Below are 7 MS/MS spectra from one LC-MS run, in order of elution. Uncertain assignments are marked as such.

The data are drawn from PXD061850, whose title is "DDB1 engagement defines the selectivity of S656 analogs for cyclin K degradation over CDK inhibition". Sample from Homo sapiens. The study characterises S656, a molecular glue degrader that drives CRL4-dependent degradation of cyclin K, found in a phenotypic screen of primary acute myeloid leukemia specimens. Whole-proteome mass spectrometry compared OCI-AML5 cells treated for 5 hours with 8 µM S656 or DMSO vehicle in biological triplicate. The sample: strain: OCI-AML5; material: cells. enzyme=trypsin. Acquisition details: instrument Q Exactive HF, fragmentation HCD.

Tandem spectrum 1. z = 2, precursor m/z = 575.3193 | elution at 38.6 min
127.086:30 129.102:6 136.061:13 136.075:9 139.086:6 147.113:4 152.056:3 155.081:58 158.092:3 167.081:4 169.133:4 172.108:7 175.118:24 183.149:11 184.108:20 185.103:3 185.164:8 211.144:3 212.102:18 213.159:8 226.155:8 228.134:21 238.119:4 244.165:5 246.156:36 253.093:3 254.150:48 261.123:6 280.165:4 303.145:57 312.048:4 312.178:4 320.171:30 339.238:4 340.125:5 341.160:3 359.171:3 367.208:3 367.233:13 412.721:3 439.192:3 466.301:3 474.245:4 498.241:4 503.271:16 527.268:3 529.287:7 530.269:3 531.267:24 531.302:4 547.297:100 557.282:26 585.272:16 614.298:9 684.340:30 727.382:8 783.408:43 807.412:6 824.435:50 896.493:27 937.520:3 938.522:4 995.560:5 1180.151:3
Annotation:
a2 127.086
b2 155.081
y1-NH3 158.092
y1 175.118
a3 226.155
y2 246.156
b3 254.150
a4 339.238
internal-SHD 340.125
b4 367.233
internal-VSHD 439.192
b5 466.301
y4 498.241
y5 585.272
y6 684.340
y7 783.408
y8 896.493
y9 995.560
Sequences that fit:
1) [Delta:H(2)C(2)]-GAVIVVSHDAR	75%

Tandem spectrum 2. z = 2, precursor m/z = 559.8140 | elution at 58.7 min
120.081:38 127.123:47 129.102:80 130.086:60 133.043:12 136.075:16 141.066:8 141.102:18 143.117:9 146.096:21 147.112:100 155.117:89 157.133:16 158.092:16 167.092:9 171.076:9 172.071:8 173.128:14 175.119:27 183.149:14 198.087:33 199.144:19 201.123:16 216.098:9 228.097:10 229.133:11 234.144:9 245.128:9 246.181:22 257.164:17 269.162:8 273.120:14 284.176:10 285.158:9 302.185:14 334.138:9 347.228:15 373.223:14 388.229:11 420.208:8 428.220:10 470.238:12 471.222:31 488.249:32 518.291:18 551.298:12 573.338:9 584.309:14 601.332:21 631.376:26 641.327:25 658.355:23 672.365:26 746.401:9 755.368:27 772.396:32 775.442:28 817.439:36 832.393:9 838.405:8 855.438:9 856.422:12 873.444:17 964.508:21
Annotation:
Imm-F 120.081
a1 127.123
y1-H2O 129.102
y1-NH3 130.086
y1 147.112
b1 155.117
internal-GN 172.071
internal-TV-CO 173.128
internal-NT-H2O 198.087
internal-TV 201.123
internal-NT 216.098
y2 246.181
internal-GNT 273.120
b2-H2O 284.176
b2-NH3 285.158
b2 302.185
internal-FAD 334.138
y3 347.228
b3 373.223
b8-H2O++ 428.220
b4-H2O 470.238
b4-NH3 471.222
b4 488.249
y5 518.291
p-NH3++ 551.298
a5 573.338
b5-NH3 584.309
b5 601.332
y6 631.376
b6-NH3 641.327
b6 658.355
y7 746.401
b7-NH3 755.368
b7 772.396
y8 817.439
b8-H2O 855.438
b8-NH3 856.422
b8 873.444
y9 964.508
Sequences that fit:
1) [Delta:H(2)C(2)]-KFADIGNTVK	90%

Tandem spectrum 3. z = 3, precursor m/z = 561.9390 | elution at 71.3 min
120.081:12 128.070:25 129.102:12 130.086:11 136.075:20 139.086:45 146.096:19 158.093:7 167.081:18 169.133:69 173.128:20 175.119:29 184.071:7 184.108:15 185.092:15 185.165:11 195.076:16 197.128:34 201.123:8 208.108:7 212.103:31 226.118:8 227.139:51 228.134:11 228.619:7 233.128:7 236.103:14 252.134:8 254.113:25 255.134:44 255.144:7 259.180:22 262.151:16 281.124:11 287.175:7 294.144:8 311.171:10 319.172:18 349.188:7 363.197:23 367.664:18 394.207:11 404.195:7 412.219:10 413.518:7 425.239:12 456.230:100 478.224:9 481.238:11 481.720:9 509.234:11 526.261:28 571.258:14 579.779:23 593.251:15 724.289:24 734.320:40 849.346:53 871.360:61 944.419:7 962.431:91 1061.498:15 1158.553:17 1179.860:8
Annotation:
Imm-Y 136.075
y1-NH3 158.093
internal-PS-H2O 167.081
internal-PV-CO 169.133
internal-SL-CO 173.128
y1 175.119
a2 184.108
internal-PS 185.092
internal-PV 197.128
internal-SL 201.123
b2 212.103
internal-LN 228.134
y4++ 228.619
y2 262.151
b3-H2O 281.124
internal-NPV 311.171
y3 319.172
y6++ 367.664
b4-H2O 394.207
b4 412.219
internal-PVLD 425.239
y4 456.230
y8++ 481.720
b5-NH3 509.234
b5 526.261
y5 571.258
y10++ 579.779
y6 734.320
y7 849.346
y8-H2O 944.419
y8 962.431
y9 1061.498
y10 1158.553
Sequences that fit:
1) [Carbamidomethyl]-GPSLNPVLDYDHGSR	65%

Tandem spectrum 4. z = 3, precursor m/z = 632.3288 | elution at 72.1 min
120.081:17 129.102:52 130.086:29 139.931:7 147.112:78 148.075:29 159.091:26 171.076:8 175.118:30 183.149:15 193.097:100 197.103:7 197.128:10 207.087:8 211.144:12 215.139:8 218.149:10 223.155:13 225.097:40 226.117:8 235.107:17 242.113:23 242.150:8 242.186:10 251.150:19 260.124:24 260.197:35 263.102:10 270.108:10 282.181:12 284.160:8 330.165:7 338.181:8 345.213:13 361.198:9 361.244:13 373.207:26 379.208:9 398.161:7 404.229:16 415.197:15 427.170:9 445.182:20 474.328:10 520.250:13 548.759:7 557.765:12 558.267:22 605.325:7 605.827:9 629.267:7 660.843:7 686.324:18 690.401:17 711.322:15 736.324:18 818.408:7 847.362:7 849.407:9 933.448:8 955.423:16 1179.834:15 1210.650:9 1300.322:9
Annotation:
y1-H2O 129.102
y1-NH3 130.086
y1 147.112
a1 193.097
y2-H2O 242.186
y2 260.197
internal-PGD 270.108
internal-LTD 330.165
internal-SHL 338.181
y3 361.244
internal-HLQ 379.208
b3-H2O 427.170
b3 445.182
y4 474.328
internal-PGDHL 520.250
b4 558.267
y11++ 605.325
y11++ iso1 605.827
y12-NH3++ 660.843
b5 686.324
y6 690.401
b12++ 711.322
b8 955.423
Sequences that fit:
1) [Carbamidomethyl]-YSHLQPGDHLTDITLK	40%
2) YSH[Carbamidomethyl]LQPGDHLTDITLK	30%

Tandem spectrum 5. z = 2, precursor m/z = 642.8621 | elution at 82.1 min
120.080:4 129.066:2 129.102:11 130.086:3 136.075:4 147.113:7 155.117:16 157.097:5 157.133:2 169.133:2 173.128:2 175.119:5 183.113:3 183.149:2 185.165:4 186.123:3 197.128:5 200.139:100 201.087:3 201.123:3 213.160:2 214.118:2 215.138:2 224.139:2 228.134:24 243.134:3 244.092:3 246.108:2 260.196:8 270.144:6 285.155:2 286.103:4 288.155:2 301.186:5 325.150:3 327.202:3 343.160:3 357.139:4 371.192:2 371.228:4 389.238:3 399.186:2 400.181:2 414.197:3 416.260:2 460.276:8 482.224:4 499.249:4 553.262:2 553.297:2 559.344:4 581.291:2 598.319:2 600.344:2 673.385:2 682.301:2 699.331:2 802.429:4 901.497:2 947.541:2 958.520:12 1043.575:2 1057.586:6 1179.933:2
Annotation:
y1-H2O 129.102
y1-NH3 130.086
y1 147.113
internal-VG 157.097
internal-IV-CO 185.165
internal-NV-CO 186.123
a2 200.139
internal-AE 201.087
internal-IV 213.160
internal-NV 214.118
internal-EL-CO 215.138
b2 228.134
internal-EL 243.134
internal-EN 244.092
y2 260.196
internal-NVA 285.155
internal-VEN-H2O 325.150
b3 327.202
internal-VEN 343.160
y3-H2O 371.228
y3 389.238
internal-GVEN 400.181
internal-ENVA 414.197
y4 460.276
y5 559.344
y6 673.385
y7 802.429
y8 901.497
y9 958.520
y10 1057.586
Sequences that fit:
1) [Carbamidomethyl]-GIVGVENVAELK	70%

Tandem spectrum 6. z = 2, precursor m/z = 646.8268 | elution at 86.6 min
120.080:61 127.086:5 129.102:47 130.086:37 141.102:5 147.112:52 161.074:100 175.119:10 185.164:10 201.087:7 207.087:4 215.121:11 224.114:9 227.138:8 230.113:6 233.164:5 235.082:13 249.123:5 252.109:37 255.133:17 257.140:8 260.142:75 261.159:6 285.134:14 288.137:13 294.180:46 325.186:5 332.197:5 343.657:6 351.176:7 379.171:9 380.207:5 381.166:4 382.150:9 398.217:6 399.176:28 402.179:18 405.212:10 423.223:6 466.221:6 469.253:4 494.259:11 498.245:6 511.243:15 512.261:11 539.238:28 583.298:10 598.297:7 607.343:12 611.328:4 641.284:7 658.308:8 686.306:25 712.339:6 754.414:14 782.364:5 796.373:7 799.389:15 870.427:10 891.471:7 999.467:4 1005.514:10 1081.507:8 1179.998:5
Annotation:
Imm-F 120.080
y1-H2O 129.102
y1-NH3 130.086
y1 147.112
a1 161.074
internal-AE 201.087
internal-NH-CO 224.114
internal-FI-CO 233.164
internal-NH 252.109
internal-HF-CO 257.140
a2 260.142
internal-FI 261.159
internal-HF 285.134
b2 288.137
y2 294.180
internal-FIA 332.197
b5++ 343.657
internal-VNH 351.176
internal-HFI 398.217
internal-NHF 399.176
b3 402.179
y3-H2O 405.212
y3 423.223
internal-HFIA 469.253
y4 494.259
internal-VNHF 498.245
a4 511.243
internal-NHFI 512.261
b4 539.238
y5 607.343
a5 658.308
b5 686.306
y6 754.414
b6-NH3 782.364
b6 799.389
b7 870.427
y7 891.471
b8 999.467
y8 1005.514
Sequences that fit:
1) [Carbamidomethyl]-MVNHFIAEFK	65%
2) M[Carbamidomethyl]VNHFIAEFK	5%

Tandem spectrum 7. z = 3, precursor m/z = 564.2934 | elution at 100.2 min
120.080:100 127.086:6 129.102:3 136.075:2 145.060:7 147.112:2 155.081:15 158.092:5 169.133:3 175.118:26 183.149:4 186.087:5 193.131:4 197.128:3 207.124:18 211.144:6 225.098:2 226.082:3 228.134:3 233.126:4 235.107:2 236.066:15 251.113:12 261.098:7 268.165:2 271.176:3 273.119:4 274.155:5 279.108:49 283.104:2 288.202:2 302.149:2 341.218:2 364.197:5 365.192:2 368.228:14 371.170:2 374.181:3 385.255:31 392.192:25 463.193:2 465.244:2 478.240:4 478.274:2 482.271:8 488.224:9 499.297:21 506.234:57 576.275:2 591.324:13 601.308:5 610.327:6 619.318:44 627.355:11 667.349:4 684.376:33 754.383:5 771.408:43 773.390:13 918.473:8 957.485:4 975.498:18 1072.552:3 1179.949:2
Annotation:
Imm-F 120.080
internal-PG-CO 127.086
internal-SG 145.060
internal-PG 155.081
y1-NH3 158.092
y1 175.118
internal-LP-CO 183.149
internal-GQ 186.087
y3++ 193.131
internal-LP 211.144
internal-IN 228.134
internal-FS 235.107
a2 251.113
b2-H2O 261.098
internal-LPG 268.165
y2-NH3 271.176
internal-SGQ 273.119
b2 279.108
y2 288.202
internal-PGF 302.149
internal-INL 341.218
a3 364.197
internal-HIN 365.192
y3-NH3 368.228
b3-H2O 374.181
y3 385.255
b3 392.192
a4 478.240
internal-HINL 478.274
y4-NH3 482.271
b4-H2O 488.224
y4 499.297
b4 506.234
a5 591.324
b5-H2O 601.308
y5-NH3 610.327
b5 619.318
y5 627.355
y6-NH3 667.349
y6 684.376
y7-NH3 754.383
y7 771.408
b7 773.390
y8 918.473
y9-H2O 957.485
y9 975.498
y10 1072.552
Sequences that fit:
1) [Delta:H(2)C(2)]-DHINLPGFSGQNPLR	90%